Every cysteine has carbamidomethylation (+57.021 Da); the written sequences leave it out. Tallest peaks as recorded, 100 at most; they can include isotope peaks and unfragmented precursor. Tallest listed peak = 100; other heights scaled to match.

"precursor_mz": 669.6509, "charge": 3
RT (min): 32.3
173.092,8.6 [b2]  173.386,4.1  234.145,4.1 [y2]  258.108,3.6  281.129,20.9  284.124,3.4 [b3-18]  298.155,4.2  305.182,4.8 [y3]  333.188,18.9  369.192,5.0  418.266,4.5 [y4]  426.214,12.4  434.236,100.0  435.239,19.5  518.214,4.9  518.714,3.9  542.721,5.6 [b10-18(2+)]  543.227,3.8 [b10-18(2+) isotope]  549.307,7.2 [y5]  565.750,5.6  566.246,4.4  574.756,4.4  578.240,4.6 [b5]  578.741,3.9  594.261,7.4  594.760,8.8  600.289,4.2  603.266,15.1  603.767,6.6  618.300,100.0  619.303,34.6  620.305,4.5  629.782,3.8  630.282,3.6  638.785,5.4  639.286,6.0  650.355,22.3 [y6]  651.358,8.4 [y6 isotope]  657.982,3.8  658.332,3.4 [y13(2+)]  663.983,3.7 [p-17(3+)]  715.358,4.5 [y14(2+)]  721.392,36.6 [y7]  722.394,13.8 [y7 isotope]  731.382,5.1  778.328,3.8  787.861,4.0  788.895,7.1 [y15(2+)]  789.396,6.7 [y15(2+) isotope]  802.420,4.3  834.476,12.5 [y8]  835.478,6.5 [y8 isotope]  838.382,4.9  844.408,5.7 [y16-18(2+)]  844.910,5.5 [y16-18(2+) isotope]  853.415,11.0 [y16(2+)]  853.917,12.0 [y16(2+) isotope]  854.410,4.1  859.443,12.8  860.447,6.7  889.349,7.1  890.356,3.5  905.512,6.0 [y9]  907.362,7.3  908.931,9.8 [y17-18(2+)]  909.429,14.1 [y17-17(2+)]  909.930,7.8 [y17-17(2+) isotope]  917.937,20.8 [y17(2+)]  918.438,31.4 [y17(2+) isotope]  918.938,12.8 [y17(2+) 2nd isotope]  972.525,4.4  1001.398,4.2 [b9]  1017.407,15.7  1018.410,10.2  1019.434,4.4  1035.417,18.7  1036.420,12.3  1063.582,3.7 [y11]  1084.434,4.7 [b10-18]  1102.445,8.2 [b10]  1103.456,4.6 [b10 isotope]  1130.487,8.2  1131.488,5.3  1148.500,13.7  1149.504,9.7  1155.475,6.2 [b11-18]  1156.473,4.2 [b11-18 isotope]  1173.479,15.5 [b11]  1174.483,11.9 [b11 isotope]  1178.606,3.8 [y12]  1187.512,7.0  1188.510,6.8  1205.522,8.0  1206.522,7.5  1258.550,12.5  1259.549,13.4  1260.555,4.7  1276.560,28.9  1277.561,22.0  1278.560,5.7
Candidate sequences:
  ATEEFNHDGTALATMLASK	probable, 90%
Modifications: none; Formula: C85H135N23O31S; Calculated mass: 2005.9415 Da; Precursor mass error: -5.3 ppm; Matched intensity: 35%; Cleavages seen: 16 of 18; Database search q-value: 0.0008; Observed mass: 2005.931 Da; Residues whose order the peaks leave open: A1-T2, S18-K19

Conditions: This sample is of Ferrimicrobium acidiphilum DSM 19497 origin. Experimental condition: run type: fraction series; strain: DSM 19497; material: cells; fraction: basic reverse phase fraction 10. The peptides result from digestion with trypsin. Data were collected with HCD fragmentation on Orbitrap Fusion.